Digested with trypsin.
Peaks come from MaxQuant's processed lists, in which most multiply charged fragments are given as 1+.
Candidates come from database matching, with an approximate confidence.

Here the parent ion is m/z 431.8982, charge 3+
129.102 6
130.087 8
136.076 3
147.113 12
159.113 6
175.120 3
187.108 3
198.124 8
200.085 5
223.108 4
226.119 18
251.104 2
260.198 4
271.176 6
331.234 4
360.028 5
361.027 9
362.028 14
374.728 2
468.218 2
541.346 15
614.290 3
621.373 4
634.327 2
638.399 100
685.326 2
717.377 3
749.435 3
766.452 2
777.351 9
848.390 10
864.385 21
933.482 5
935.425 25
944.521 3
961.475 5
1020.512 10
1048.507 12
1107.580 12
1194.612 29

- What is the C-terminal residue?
  K, that is, lysine.

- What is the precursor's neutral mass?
  Subtract 1.00728 from the m/z and multiply the result by 3: 1292.673 Da.

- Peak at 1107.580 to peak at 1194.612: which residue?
  The gap is 87.032, which matches serine (S), residue mass 87.032.

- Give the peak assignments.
  y1 +K: 147.113
y2 +I: 260.198
y3 +A: 331.234
y7: 717.377
y9 +AR: 944.521
y10 +Y: 1107.580
y11 +S: 1194.612
b2 +VS: 187.108
y1-H2O: 129.102
y1-NH3: 130.087
a2: 159.113
imm. Y: 136.076

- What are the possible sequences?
    VSYARPSSDAIK, 99%

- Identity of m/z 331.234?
  The ion y3 gives the peak at m/z 331.234; it corresponds to the last 3 residues (AIK), charge 1+.

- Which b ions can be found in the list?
  b2.